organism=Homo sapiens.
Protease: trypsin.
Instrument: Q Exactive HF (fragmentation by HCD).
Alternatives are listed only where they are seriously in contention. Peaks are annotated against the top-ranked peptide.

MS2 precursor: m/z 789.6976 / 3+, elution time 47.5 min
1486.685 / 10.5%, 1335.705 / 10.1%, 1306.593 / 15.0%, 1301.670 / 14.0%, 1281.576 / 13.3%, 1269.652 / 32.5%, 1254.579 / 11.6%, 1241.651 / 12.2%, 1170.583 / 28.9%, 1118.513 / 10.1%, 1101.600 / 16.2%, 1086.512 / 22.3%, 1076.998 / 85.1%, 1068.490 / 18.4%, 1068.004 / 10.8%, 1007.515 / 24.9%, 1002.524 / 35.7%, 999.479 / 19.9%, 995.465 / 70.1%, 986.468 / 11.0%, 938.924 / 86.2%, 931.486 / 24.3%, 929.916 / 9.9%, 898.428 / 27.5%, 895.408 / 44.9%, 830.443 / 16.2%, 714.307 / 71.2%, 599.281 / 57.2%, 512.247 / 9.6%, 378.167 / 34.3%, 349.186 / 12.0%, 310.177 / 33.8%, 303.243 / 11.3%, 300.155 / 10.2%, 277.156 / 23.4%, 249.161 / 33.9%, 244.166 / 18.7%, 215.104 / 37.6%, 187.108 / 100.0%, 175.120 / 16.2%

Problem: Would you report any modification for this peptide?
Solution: Yes, the peptide bears propionylation on K14.

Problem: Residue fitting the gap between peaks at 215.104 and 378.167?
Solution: The gap equals 163.063 and corresponds to tyrosine (Y), which has a residue mass of 163.063.

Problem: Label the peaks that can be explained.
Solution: 175.12 y1, 187.11 a2, 215.10 b2, 249.16 YL-CO internal, 277.16 YL internal, 300.16 K[+56.0262]D internal, 349.19 y3, 378.17 b3, 512.25 y4, 599.28 y5, 714.31 y6, 895.41 y15 2+, 898.43 y7, 929.92 y16-H2O 2+, 938.92 y16 2+, 986.47 y17-H2O 2+, 995.47 y17 2+, 999.48 y8, 1068.49 y9-H2O, 1077.00 y18 2+, 1086.51 y9, 1118.51 b10, 1281.58 b11, 1306.59 y11

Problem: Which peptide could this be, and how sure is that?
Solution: DVYLSPRDDGYSTK[+56.0262]DSYSSR
Assignment confidence: good, 90%
Other possibilities: none

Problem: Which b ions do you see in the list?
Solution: b2, b3, b10 and b11.

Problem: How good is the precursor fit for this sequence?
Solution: From the calculated m/z, 789.6960, an error of +2.0 ppm follows.

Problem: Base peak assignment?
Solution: That peak, m/z 187.108, is a2: the first 2 residues (DV), charge 1+, minus CO.